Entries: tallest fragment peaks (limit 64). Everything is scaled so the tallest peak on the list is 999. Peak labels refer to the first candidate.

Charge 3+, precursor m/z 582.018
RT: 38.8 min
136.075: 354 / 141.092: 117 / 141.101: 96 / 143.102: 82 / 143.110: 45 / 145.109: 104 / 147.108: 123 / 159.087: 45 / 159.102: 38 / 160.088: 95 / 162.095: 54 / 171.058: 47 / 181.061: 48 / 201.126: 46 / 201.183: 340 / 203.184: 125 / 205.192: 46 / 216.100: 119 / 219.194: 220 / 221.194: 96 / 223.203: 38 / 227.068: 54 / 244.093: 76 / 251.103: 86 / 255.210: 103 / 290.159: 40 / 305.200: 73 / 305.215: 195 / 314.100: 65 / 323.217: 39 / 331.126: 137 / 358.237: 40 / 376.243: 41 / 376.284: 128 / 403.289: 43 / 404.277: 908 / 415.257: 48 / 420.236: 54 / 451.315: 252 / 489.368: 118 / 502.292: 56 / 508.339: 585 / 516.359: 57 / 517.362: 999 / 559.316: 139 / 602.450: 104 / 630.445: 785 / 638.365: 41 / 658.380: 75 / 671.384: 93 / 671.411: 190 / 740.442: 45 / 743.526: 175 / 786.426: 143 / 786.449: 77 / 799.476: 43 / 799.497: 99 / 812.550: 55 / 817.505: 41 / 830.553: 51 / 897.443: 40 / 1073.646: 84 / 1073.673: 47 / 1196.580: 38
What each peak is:
451.315,y1 +K[iTRAQ8plex]
508.339,y2 +G
786.426,y4 +DY
404.277,b1 +[iTRAQ8plex]-V
517.362,b2 +L
630.445,b3 +L
743.526,b4 +L
830.553,b5 +S
1073.646,b7 +QD
897.443,y5-NH3
812.550,b5-H2O
376.284,a1
489.368,a2
602.450,a3
244.093,internal QD
136.075,imm Y
First choice: [iTRAQ8plex]-VLLLSQDYGK[iTRAQ8plex] [99%]
PTMs: an iTRAQ 8-plex tag on the N-terminus and an iTRAQ 8-plex tag on K10; Elemental formula: C66[13C]14H134N18[15N]2O22; Calculated mass: 1743.0392 Da; Backbone bonds with an ion: 9 of 9; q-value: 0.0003; Protein's organism: Mus musculus; Observed mass: 1743.032 Da; Residues the ladder does not order: none

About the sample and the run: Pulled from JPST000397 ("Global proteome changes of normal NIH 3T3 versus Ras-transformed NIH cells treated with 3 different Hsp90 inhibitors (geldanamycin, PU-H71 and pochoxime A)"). The sample was obtained from Mus musculus. Experimental condition: material: cultured fibroblast cells; time: 24 h treatment; medium: DMEM with 10% fetal bovine serum; mixed in run: normal NIH-3T3 and Ras-transformed NIH-3T3 cells treated with vehicle (DMSO), geldanamycin, PU-H71 or pochoxime A. Protein cleavage by trypsin. MS used: TripleTOF 5600.